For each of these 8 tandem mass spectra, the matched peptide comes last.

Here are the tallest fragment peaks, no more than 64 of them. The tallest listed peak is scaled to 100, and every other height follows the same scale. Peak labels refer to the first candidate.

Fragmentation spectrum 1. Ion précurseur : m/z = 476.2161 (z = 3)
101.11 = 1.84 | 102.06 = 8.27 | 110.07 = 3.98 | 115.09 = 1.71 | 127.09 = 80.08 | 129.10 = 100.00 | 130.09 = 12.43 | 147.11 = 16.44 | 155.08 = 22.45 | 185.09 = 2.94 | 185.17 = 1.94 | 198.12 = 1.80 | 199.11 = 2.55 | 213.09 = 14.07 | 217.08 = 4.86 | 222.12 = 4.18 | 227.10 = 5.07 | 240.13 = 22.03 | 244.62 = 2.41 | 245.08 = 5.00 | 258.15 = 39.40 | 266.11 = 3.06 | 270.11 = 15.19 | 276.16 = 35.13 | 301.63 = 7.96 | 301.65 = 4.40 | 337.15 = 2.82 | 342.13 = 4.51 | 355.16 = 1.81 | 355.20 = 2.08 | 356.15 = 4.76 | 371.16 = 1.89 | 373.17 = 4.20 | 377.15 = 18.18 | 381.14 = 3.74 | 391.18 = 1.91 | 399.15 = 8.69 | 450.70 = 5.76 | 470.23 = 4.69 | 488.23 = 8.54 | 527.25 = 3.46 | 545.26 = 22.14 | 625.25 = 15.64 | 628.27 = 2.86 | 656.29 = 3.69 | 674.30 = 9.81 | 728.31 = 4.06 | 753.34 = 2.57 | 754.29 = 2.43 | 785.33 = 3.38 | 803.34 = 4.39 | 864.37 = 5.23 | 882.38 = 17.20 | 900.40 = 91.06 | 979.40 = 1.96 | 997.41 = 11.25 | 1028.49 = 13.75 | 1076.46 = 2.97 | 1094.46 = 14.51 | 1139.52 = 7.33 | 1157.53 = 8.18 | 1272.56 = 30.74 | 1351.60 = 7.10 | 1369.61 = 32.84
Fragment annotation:
  147.11 y1 +K
  276.16 y2 +E
  391.18 y3 +D
  488.23 y4 +P
  244.62 y4(2+)
  545.26 y5 +G
  674.30 y6 +E
  803.34 y7 +E
  900.40 y8 +P
  450.70 y8(2+)
  1028.49 y9 +K
  1157.53 y10 +E
  1272.56 y11 +D
  1369.61 y12 +P
  155.08 b2 +GP
  270.11 b3 +D
  399.15 b4 +E
  527.25 b5 +K
  753.34 b7 +PE
  882.38 b8 +E
  129.10 y1-18
  130.09 y1-17
  258.15 y2-18
  373.17 y3-18
  470.23 y4-18
  656.29 y6-18
  785.33 y7-18
  1139.52 y10-18
  628.27 y11-17(2+)
  1351.60 y12-18
  381.14 b4-18
  864.37 b8-18
  127.09 a2
  371.16 a4
  185.09 internal PD-28
  199.11 internal PE-28
  213.09 internal PD
  217.08 internal DE-28
  227.10 internal PE
  245.08 internal DE
  342.13 internal PDE
  355.20 internal EKP
  356.15 internal PEE
  625.25 internal PEEGPD
  101.11 K immonium
  102.06 E immonium
Candidate: GPDEKPEEGPDEK
Confidence: very high
Intensity explained: 86%
Bonds covered: 12 of 12

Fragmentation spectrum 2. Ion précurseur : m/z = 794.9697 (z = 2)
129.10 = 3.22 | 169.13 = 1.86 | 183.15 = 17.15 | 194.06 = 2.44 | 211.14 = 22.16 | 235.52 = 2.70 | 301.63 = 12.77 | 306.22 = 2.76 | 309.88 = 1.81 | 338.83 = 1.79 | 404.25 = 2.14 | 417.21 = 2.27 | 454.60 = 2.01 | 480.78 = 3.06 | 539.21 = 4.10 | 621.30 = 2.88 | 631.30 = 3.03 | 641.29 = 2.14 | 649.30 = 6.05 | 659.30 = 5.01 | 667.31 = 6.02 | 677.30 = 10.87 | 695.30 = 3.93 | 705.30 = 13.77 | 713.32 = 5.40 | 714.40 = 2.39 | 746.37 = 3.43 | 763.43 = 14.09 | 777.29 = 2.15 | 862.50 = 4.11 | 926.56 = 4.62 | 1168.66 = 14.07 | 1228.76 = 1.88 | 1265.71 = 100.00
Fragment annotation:
  746.37 y7
  1168.66 y11
  1265.71 y12 +P
  211.14 b2 +IP
  129.10 y1-18
  306.22 b3-18
  183.15 a2
Candidate: IPLPPVILAELGNDK
Confidence: high
Intensity explained: 57%
Bonds covered: 4 of 14

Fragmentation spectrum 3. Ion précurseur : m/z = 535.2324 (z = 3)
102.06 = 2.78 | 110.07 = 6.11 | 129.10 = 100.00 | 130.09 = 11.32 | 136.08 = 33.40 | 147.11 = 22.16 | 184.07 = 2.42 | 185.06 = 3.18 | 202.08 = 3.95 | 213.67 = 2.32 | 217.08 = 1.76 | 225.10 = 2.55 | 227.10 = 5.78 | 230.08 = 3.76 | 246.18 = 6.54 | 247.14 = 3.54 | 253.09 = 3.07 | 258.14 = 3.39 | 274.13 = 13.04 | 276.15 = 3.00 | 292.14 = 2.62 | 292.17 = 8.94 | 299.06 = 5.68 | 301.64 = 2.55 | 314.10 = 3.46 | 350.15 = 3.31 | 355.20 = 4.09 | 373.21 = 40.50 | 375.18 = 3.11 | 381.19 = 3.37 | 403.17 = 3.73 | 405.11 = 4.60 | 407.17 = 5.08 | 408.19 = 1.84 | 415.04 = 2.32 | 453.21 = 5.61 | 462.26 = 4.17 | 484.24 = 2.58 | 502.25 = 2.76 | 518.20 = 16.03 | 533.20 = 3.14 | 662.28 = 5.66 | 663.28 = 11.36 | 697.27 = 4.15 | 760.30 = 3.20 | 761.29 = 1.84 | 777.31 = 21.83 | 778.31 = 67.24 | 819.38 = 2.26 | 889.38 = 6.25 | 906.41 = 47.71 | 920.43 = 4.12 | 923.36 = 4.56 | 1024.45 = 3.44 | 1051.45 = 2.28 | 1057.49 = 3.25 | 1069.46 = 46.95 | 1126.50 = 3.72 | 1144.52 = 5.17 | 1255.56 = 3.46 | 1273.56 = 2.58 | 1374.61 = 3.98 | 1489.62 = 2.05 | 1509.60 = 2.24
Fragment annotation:
  147.11 y1 +K
  246.18 y2 +V
  462.26 y4 +SE
  819.38 y7 +DNQ
  920.43 y8 +T
  1057.49 y9 +H
  1144.52 y10 +S
  1273.56 y11 +E
  1374.61 y12 +T
  230.08 b2 +ND
  129.10 y1-18
  130.09 y1-17
  1255.56 y11-18
  314.10 b3-17
  202.08 a2
  102.06 E immonium
  110.07 H immonium
Candidate: NDTESHTDNQSEVK
Confidence: high
Intensity explained: 30%
Bonds covered: 9 of 13

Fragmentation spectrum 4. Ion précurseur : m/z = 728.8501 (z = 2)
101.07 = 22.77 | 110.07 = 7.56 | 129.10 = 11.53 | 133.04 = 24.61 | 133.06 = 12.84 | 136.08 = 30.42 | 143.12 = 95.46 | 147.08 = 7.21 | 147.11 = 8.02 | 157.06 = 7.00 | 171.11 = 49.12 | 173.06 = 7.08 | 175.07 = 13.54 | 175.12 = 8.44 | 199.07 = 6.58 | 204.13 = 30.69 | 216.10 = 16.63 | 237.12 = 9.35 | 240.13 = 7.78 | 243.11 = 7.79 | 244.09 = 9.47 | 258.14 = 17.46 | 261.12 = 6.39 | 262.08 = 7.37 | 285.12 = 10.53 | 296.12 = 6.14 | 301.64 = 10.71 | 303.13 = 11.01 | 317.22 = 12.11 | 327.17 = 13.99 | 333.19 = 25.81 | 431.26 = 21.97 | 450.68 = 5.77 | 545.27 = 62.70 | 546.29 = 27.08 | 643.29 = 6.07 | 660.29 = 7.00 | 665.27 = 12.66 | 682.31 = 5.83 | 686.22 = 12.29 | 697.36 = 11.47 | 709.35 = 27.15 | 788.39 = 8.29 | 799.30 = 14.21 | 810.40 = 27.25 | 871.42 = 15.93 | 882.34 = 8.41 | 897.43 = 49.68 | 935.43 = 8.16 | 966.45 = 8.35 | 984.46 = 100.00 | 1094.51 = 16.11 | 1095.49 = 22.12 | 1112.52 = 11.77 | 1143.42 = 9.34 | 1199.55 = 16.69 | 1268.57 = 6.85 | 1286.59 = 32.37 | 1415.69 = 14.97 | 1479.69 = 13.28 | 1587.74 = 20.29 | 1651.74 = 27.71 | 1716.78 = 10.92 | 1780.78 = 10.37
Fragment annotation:
  147.11 y1 +K
  204.13 y2 +G
  317.22 y3 +L
  431.26 y4 +N
  546.29 y5 +D
  709.35 y6 +Y
  810.40 y7 +T
  897.43 y8 +S
  984.46 y9 +S
  1112.52 y10 +Q
  1199.55 y11 +S
  1286.59 y12 +S
  171.11 b2 +GI
  258.14 b3 +S
  129.10 y1-18
  966.45 y9-18
  1094.51 y10-18
  1095.49 y10-17
  1268.57 y12-18
  240.13 b3-18
  327.17 b4-18
  143.12 a2
  147.08 internal SS-28
  157.06 internal SS-18
  175.07 internal SS
  216.10 internal SQ
  285.12 internal SSQ-18
  303.13 internal SSQ
  101.07 Q immonium
  136.08 Y immonium
Candidate: GISSQSSTYDNLGK
Confidence: very high
Intensity explained: 63%
Bonds covered: 12 of 13

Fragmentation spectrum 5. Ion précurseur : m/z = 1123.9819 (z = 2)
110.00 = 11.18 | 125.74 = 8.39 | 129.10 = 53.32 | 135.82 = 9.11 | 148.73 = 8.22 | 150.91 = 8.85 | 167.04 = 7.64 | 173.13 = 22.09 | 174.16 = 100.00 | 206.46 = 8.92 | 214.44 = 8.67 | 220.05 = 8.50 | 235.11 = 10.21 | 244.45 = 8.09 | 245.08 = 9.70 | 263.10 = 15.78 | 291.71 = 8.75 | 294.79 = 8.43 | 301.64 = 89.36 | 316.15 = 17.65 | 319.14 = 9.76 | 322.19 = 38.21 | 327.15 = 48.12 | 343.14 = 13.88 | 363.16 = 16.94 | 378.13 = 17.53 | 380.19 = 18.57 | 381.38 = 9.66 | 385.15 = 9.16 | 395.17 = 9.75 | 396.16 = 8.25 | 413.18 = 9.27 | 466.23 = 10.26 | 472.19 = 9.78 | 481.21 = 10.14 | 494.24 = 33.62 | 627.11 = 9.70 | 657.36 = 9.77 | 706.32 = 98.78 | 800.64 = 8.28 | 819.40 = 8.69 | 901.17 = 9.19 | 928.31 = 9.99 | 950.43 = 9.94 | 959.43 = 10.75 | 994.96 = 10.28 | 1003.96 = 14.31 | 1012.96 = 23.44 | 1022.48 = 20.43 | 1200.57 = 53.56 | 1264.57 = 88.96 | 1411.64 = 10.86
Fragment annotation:
  322.19 y2 +FR
  494.24 y4 +GD
  706.32 y6 +PD
  819.40 y7 +I
  1264.57 y11
  1411.64 y12 +F
  316.15 b3 +SID
  1200.57 y11-64
  173.13 a2
  378.13 internal DFD
Candidate: SIDFDEEFPSNM[Oxidation]IPDGDFR
Confidence: high
Intensity explained: 36%
Bonds covered: 7 of 18

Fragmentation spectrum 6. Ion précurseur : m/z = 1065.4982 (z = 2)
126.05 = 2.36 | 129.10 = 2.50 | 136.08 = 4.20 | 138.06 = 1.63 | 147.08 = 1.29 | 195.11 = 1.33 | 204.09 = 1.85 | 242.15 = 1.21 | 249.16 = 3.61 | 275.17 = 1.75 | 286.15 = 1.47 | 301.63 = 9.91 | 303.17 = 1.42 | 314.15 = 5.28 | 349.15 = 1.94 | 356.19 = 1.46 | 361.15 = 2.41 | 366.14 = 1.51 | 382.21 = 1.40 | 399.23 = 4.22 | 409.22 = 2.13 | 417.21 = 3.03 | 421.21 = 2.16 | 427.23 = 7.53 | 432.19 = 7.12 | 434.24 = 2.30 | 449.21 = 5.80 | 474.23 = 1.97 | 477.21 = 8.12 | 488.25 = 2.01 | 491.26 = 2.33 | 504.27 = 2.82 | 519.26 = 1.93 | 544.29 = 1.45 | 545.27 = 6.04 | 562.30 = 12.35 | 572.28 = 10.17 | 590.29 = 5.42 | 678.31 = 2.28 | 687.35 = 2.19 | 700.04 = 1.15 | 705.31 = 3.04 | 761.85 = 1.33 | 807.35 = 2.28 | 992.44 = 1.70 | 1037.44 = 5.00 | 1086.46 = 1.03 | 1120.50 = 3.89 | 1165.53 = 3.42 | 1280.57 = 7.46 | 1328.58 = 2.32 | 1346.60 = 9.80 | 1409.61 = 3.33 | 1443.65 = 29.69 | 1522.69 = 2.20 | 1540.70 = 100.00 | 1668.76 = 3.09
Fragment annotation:
  504.27 y4
  992.44 y8
  1120.50 y10 +GA
  1346.60 y12 +PE
  1443.65 y13 +P
  1540.70 y14 +P
  1668.76 y16 +GA
  519.26 b6
  590.29 b7 +A
  687.35 b8 +P
  1328.58 y12-18
  1522.69 y14-18
  761.85 y14-18(2+)
  572.28 b7-18
  249.16 a2
  491.26 a6
  562.30 a7
  195.11 internal PP
  349.15 internal YGGA
  421.21 internal PPPE
  136.08 Y immonium
Candidate: LYGGAGAPPPEGAEETEKDEL
Confidence: high
Intensity explained: 63%
Bonds covered: 8 of 20

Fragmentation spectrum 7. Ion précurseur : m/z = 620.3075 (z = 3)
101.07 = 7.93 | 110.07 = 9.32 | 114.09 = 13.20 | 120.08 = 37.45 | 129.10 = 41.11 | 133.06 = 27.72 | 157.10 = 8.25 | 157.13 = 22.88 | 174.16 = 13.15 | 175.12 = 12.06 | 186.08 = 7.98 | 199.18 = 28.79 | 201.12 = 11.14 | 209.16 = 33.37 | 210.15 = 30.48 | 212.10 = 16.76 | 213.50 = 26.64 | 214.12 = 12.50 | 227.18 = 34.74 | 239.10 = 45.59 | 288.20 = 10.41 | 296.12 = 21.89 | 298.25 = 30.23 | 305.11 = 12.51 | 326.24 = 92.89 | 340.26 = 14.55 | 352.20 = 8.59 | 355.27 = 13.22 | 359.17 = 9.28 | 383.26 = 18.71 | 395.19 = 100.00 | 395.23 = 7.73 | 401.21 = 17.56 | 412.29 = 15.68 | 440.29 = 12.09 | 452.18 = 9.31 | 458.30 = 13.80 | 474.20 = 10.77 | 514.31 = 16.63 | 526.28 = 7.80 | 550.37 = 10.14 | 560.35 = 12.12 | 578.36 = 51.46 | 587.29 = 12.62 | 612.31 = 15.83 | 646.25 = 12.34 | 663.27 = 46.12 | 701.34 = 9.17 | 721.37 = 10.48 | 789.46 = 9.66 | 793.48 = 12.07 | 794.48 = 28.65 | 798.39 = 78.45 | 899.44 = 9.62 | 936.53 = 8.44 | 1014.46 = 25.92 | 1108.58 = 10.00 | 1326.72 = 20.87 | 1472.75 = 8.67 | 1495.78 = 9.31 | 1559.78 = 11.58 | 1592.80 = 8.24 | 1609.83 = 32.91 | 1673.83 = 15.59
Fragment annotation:
  175.12 y1 +R
  401.21 y3 +PE
  587.29 y4 +W
  701.34 y5 +N
  798.39 y6 +P
  899.44 y7 +T
  201.12 a2
  101.07 Q immonium
  120.08 F immonium
Candidate: LDKPSGSFQTPNWPER
Confidence: high
Intensity explained: 14%
Bonds covered: 6 of 15

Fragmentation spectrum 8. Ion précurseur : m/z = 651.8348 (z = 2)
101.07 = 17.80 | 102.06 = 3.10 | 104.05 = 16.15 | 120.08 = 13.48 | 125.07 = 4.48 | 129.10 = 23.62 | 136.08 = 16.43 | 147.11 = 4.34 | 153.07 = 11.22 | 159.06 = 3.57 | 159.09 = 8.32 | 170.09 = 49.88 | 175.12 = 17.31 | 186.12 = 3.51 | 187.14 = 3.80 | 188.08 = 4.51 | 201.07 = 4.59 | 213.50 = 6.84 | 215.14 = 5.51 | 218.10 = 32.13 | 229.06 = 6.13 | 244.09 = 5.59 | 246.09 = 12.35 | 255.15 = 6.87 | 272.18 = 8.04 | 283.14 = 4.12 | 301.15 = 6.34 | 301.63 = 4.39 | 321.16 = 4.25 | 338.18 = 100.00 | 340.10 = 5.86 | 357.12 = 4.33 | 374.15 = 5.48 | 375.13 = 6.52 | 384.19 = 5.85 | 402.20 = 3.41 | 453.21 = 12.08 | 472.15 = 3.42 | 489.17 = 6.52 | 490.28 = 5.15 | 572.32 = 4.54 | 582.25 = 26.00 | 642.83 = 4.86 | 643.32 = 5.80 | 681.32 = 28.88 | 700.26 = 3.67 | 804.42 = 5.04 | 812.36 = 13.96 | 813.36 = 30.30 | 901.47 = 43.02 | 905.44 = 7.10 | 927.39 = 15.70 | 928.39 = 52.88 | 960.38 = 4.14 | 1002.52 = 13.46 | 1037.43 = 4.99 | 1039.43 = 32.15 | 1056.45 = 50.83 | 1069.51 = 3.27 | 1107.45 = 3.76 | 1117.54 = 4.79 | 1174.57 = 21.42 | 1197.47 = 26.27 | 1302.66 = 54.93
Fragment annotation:
  175.12 y1 +R
  490.28 y4 +AML
  804.42 y6 +WQ
  901.47 y7 +P
  1002.52 y8 +T
  1117.54 y9 +D
  1174.57 y10 +G
  186.12 b2 +KG
  301.15 b3 +D
  402.20 b4 +T
  283.14 b3-18
  384.19 b4-18
  642.83 parent-18(2+)
  643.32 parent-17(2+)
  1302.66 parent
  101.07 Q immonium
  104.05 M immonium
  159.09 W immonium
Candidate: KGDTPWQAMLR
Confidence: very high
Intensity explained: 26%
Bonds covered: 7 of 10

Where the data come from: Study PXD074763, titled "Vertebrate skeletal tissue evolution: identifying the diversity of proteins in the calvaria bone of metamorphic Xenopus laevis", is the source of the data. In terms of species, the sample is from Xenopus laevis. The digesting enzyme was trypsin. Instrument | Q Exactive HF-X. The software merged each recognised isotope cluster into one peak at charge 1.